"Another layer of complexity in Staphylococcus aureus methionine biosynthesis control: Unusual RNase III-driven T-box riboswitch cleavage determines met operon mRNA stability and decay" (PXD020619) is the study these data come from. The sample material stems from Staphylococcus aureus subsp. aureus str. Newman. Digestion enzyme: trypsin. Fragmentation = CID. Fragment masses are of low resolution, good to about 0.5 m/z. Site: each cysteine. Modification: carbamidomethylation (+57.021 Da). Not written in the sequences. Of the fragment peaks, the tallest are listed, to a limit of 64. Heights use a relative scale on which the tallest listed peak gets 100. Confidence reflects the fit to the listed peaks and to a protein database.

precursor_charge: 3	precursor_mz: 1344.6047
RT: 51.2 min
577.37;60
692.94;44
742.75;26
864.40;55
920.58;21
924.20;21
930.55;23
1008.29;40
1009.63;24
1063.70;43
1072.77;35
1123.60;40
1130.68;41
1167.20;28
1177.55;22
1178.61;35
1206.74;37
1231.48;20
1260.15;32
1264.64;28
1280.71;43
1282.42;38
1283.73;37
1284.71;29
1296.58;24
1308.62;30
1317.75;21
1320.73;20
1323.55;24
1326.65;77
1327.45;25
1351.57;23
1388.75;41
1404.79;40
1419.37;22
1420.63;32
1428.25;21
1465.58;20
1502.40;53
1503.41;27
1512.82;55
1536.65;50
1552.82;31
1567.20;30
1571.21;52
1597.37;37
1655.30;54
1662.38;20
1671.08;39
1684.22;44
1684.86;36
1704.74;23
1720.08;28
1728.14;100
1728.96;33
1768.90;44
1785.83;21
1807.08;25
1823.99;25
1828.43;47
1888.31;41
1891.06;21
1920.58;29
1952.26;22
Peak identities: 577.37 y5 | 864.40 y8 | 1008.29 b21²⁺ | 1009.63 b11 | 1063.70 y10 | 1072.77 b22²⁺ | 1123.60 b12 | 1130.68 y21²⁺ | 1177.55 y11 | 1260.15 y24²⁺ | 1264.64 y12 | 1283.73 b26²⁺ | 1351.57 y13 | 1465.58 y14 | 1512.82 b16 | 1552.82 y15 | 1655.30 y32²⁺ | 1684.22 y33²⁺ | 1684.86 b18 | 1728.14 b35²⁺ | 1785.83 y35²⁺ | 1952.26 y39²⁺
Candidate: KSGSTGFGTSVNTSSNATSKDESFTSNSSNAQATDSVSER at M+1, probability 65%; KSGSTGFGTSVNTSSN(+0.98)ATSKDESFTSNSSNAQATDSVSER, probability 20%; something else, probability 15%
Either deamidation, or the instrument picked a heavier isotope.
Precursor neutral mass: 4030.792 Da (M+1 peak)